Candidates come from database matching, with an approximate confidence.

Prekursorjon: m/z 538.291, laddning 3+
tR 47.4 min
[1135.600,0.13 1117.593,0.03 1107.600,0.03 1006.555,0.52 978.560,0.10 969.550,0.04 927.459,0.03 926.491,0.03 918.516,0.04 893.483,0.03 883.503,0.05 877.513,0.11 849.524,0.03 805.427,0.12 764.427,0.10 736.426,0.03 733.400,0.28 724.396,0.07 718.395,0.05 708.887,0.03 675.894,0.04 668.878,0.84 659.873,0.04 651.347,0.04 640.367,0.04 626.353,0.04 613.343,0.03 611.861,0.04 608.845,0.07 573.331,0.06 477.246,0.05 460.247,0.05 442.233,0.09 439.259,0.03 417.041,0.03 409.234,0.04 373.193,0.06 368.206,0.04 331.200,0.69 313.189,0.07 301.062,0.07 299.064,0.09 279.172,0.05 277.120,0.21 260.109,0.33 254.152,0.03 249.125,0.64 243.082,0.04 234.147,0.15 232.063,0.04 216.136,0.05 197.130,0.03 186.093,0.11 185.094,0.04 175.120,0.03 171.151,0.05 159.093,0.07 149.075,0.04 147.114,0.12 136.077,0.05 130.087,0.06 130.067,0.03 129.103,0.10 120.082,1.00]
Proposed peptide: FEGGPRPWILEPSK
Conf.: almost certain, 99%
Modifications: none; Molecular formula: C76H113N19O20; Bonds covered: 11 of 13; From protein: Nuclear pore membrane glycoprotein 210 (NUP210, Q8TEM1); Residues: 664-677; Taxon: Homo sapiens; Measured neutral mass: 1611.851 Da; Residues the ladder does not order: P5-R6, P7-W8
Assigned peaks:
* 120.082 = imm(F)
* 129.103 = y1-H2O
* 130.087 = y1-NH3
* 147.114 = y1
* 159.093 = imm(W)
* 185.094 = internal PS
* 216.136 = y2-H2O
* 234.147 = y2
* 249.125 = a2
* 277.120 = b2
* 313.189 = y3-H2O
* 331.200 = y3
* 368.206 = internal GGPR
* 442.233 = y4-H2O
* 460.247 = y4
* 573.331 = y5
* 611.861 = y10 2+
* 640.367 = y11 2+
* 659.873 = y12-H2O 2+
* 668.878 = y12 2+
* 724.396 = y13-H2O 2+
* 733.400 = y13 2+
* 927.459 = b8
* 969.550 = y8

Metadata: The biological material was derived from Homo sapiens. Note that fragmentation was by HCD.